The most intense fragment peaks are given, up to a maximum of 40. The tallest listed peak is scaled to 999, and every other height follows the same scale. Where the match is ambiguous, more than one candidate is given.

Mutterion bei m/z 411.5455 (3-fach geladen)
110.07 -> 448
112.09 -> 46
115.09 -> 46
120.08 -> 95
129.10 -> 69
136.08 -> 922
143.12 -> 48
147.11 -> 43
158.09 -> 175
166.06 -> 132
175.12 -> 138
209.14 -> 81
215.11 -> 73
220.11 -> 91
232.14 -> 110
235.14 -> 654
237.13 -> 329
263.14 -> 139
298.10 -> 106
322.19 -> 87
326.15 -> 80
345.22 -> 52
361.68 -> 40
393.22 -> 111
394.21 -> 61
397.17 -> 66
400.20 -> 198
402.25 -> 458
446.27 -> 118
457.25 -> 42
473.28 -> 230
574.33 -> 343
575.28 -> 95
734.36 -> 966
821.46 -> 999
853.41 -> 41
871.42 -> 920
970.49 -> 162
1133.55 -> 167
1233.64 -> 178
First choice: VYVHC(cam)TAGLGR
Estimated probability: 99%
PTMs: carbamidomethylation on C5
Molecular formula: C53H85N17O15S
Precursor mass error: +1.2 ppm
Cleavages seen: 10 of 10
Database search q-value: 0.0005
Precursor neutral mass: 1231.615 Da
Annotated peaks: y7 at 734.36 | Imm-Y at 136.08 | y8 at 871.42 | a2 at 235.14 | y4 at 402.25 | Imm-H at 110.07 | y6 at 574.33 | int(VH) at 237.13 | y5 at 473.28 | int(YVH) at 400.20 | y1-NH3 at 158.09 | y10 at 1133.55 | y9 at 970.49 | b2 at 263.14 | y1 at 175.12 | y2 at 232.14 | int(HC(cam)) at 298.10 | int(VH-CO) at 209.14 | y2-NH3 at 215.11 | int(VHC(cam)) at 397.17 | y3 at 345.22 | Imm-R-NH3 at 112.09 | y8-H2O at 853.41

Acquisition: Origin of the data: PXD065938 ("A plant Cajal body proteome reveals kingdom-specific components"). Sample from Nicotiana benthamiana. Experimental condition: material: leaf; extract: streptavidin-enriched biotinylated proteins; treatment: biotin labelling; method: Q Exactive HF, top7; pooled peak list. Enzyme used for proteolysis: trypsin. Fragments with a clear isotope pattern were recalculated as singly charged ions.